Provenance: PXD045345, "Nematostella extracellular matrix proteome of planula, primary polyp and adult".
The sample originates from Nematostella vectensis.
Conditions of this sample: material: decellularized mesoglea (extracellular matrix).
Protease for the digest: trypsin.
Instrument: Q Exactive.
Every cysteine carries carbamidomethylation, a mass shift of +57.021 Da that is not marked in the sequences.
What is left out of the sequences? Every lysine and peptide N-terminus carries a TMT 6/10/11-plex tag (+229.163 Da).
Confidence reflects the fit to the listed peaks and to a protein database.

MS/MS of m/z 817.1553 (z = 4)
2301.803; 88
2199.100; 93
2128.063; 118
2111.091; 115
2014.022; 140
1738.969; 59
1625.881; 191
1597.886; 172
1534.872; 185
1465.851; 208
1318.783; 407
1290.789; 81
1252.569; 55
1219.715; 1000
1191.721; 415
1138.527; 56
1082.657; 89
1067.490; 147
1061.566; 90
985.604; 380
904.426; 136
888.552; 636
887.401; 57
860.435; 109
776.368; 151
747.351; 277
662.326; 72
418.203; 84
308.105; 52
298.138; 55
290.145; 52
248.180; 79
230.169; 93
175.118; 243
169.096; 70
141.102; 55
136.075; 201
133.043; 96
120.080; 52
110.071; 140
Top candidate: KTEAPPHVFCICDNAYQNMLQDR, probability 99%
Elemental formula: C135[13C]8H223N37[15N]2O42S3
Theoretical neutral mass: 3264.5884 Da
Backbone bonds with an ion: 17 of 22
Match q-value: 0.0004
Order taken from the database: K1-A4, C12-D13, M19-L20
Ions assigned:
2301.803; 88 [unknown]
2199.100; 93 [b15]
2128.063; 118 [b14]
2111.091; 115 [unknown]
2014.022; 140 [b13]
1738.969; 59 [b11]
1625.881; 191 [b10]
1597.886; 172 [a10]
1534.872; 185 [unknown]
1465.851; 208 [b9]
1318.783; 407 [b8]
1290.789; 81 [a8]
1252.569; 55 [y10]
1219.715; 1000 [b7]
1191.721; 415 [a7]
1138.527; 56 [y9]
1082.657; 89 [b6]
1067.490; 147 [y8]
1061.566; 90 [unknown]
985.604; 380 [b5]
904.426; 136 [y7]
888.552; 636 [b4]
887.401; 57 [y7-NH3]
860.435; 109 [unknown]
776.368; 151 [y6]
747.351; 277 [unknown]
662.326; 72 [y5]
418.203; 84 [y3]
308.105; 52 [int. FC]
298.138; 55 [int. EAP]
290.145; 52 [y2]
248.180; 79 [unknown]
230.169; 93 [cleaved tag]
175.118; 243 [y1]
169.096; 70 [int. AP]
141.102; 55 [int. AP-CO]
136.075; 201 [Y immonium]
133.043; 96 [C(cam) immonium]
120.080; 52 [F immonium]
110.071; 140 [H immonium]